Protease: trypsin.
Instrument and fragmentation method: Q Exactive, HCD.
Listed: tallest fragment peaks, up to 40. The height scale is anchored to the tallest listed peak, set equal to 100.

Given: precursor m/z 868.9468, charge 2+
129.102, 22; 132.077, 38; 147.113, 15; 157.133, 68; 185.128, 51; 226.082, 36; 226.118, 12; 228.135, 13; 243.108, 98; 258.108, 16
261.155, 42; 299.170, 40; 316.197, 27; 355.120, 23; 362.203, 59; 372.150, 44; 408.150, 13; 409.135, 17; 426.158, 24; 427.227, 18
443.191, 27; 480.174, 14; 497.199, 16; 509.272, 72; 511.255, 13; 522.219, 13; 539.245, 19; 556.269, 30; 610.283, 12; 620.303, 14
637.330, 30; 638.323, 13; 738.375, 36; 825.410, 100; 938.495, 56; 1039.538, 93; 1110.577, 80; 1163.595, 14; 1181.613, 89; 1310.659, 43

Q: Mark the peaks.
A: y(1) +K = 147.113; y(2) +N = 261.155; y(3) +T = 362.203; y(4) +F = 509.272; y(5) +Q = 637.330; y(6) +T = 738.375; y(7) +S = 825.410; y(8) +L = 938.495; y(9) +T = 1039.538; y(10) +A = 1110.577; y(11) +A = 1181.613; y(12) +E = 1310.659; b(2) +AL = 185.128; b(3) +N = 299.170; b(4) +Q = 427.227; b(5) +E = 556.269; y(1)-H2O = 129.102; y(5)-NH3 = 620.303; y(11)-H2O = 1163.595; b(5)-NH3 = 539.245; b(6)-NH3 = 610.283; a(2) = 157.133; internal LN = 228.135; internal NQ = 243.108; internal QE = 258.108; internal NQE = 372.150; internal NQEA = 443.191

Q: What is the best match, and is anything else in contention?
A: ALNQEAATLSTQFTNK
Estimated probability: 99%

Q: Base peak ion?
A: The signal at m/z 825.410 corresponds to y(7), namely the last 7 residues (STQFTNK), charge 1+.